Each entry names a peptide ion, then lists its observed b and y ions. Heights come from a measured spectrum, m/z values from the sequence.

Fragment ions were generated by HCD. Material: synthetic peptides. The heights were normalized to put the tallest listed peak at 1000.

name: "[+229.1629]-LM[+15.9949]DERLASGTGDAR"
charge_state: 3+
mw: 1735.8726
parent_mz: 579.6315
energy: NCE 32
mz_values: [175.119, 246.156, 343.254, 445.734, 502.276, 566.789, 576.274, 605.317, 663.306, 734.359, 746.369, 781.888, 847.427]
intensity_values: [62, 1000, 21, 21, 52, 938, 21, 292, 31, 31, 573, 21, 21]
assignment: ["y1+", "y2+", "b1+", "b5++", "b6++", "y11++", "y6+", "b3+", "y7+", "b4+", "b12++", "b13++", "y9+"]

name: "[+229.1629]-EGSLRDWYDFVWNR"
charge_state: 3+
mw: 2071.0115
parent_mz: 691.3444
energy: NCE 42
mz_values: [175.119, 289.162, 359.213, 386.729, 416.234, 444.243, 475.241, 503.266, 537.282, 574.310, 616.350, 618.814, 676.328, 721.378, 749.862, 799.396, 836.405, 857.410, 887.478, 892.436, 949.457, 999.468, 1185.548, 1300.575, 1351.648]
intensity_values: [650, 110, 130, 110, 80, 340, 200, 290, 40, 120, 130, 60, 1000, 500, 200, 50, 150, 50, 10, 20, 30, 80, 70, 30, 30]
assignment: ["y1+", "y2+", "b1+", "b5++", "b2+", "b6++", "y3+", "b3+", "b7++", "y4+", "b4+", "b8++", "b9++", "y5+", "b10++", "b11++", "y6+", "y13++", "b6+", "b12++", "b13++", "y7+", "y8+", "y9+", "b9+"]

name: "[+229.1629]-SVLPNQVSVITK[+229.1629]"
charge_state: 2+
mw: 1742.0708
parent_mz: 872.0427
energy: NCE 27
mz_values: [317.202, 376.276, 416.271, 477.323, 529.355, 590.407, 607.869, 626.407, 664.411, 689.476, 740.450, 776.508, 868.509, 875.576, 967.577, 1003.635, 1054.609, 1117.678, 1153.678, 1214.731, 1266.762, 1327.815, 1367.810, 1426.883]
intensity_values: [120, 140, 350, 220, 1000, 150, 70, 10, 60, 40, 30, 180, 70, 70, 80, 20, 20, 20, 40, 420, 50, 70, 20, 10]
assignment: ["b1+", "y1+", "b2+", "y2+", "b3+", "y3+", "y9++", "b4+", "y10++", "y4+", "b5+", "y5+", "b6+", "y6+", "b7+", "y7+", "b8+", "y8+", "b9+", "y9+", "b10+", "y10+", "b11+", "y11+"]

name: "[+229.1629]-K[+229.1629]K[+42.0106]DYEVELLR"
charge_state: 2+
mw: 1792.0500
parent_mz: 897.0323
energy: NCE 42
mz_values: [175.119, 288.203, 401.287, 530.330, 582.837, 587.428, 629.398, 632.371, 696.892, 753.434, 757.534, 758.441, 872.561, 921.504, 1035.624, 1036.531, 1164.667, 1206.636, 1263.735, 1392.777, 1618.946]
intensity_values: [1000, 140, 400, 80, 710, 180, 260, 160, 210, 20, 50, 50, 260, 420, 50, 30, 150, 50, 40, 50, 30]
assignment: ["y1+", "y2+", "y3+", "y4+", "b5++", "b1+", "y5+", "b6++", "b7++", "b8++", "b2+", "y6+", "b3+", "y7+", "b4+", "y8+", "b5+", "y9+", "b6+", "b7+", "b9+"]

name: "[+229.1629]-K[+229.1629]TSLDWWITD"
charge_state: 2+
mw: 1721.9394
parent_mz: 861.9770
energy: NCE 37
mz_values: [235.092, 502.313, 587.428, 595.353, 688.392, 775.508, 1003.619, 1189.698]
intensity_values: [70, 1000, 30, 200, 50, 10, 110, 40]
assignment: ["y2+", "b5++", "b1+", "b6++", "b7++", "b3+", "b5+", "b6+"]

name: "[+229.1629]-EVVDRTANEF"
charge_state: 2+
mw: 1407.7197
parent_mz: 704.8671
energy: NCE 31
mz_values: [166.086, 295.129, 359.213, 409.172, 414.742, 458.281, 465.266, 500.785, 557.350, 557.806, 622.328, 672.377, 737.358, 852.385, 951.453, 1000.562, 1050.521, 1114.605]
intensity_values: [40, 30, 450, 50, 220, 290, 110, 80, 290, 240, 940, 870, 1000, 150, 320, 70, 580, 50]
assignment: ["y1+", "y2+", "b1+", "y3+", "b5++", "b2+", "b6++", "b7++", "b3+", "b8++", "b9++", "b4+", "y6+", "y7+", "y8+", "b7+", "y9+", "b8+"]